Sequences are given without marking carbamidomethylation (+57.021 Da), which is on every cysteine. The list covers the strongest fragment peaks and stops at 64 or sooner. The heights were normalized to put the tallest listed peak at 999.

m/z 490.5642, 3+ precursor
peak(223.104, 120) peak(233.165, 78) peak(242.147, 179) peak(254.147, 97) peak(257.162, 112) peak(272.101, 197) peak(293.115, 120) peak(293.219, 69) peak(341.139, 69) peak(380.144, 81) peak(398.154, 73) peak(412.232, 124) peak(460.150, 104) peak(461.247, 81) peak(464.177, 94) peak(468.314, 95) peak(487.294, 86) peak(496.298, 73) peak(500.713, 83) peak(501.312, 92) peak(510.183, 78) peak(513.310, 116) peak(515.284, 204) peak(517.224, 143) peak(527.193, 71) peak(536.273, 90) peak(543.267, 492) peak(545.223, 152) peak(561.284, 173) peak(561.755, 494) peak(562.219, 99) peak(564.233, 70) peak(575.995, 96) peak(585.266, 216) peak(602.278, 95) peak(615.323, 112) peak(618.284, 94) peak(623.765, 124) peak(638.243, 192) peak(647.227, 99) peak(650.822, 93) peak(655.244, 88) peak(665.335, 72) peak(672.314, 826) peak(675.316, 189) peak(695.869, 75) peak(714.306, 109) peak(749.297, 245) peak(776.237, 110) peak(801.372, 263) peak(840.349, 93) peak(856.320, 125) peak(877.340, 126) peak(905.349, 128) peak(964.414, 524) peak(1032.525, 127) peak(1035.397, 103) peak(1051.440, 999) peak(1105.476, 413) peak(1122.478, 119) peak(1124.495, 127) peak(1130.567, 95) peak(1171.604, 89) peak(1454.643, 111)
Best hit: SFIASYEEMHQK
Estimated confidence: near certain, 99%
Close rivals: none close
Precursor error: +3.5 ppm
Backbone bonds with an ion: 7 of 11
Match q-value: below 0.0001
From protein: DUF3298/DUF4163 domain-containing protein (SAMN05444388_109103, A0A1M5S322)
Location: 90-101
Organism: Flavobacterium johnsoniae
Neutral mass: 1468.671 Da
Stretches of unproven order: S1-F2, Y6-E7, H10-K12
Peak labels: [(412.232, "y3"), (543.267, "y4"), (672.314, "y5"), (964.414, "y7"), (1051.440, "y8"), (1122.478, "y9"), (561.755, "y9++"), (618.284, "y10++"), (517.224, "y8-H2O++"), (1105.476, "y9-NH3"), (380.144, "internal-SYE")]

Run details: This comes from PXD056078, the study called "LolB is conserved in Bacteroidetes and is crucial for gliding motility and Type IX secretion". Taxonomy: Flavobacterium johnsoniae. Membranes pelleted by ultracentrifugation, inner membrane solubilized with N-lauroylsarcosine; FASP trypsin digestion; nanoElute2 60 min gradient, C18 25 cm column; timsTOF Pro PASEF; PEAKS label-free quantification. The proteins had been digested by trypsin. These spectra were measured on timsTOF Pro.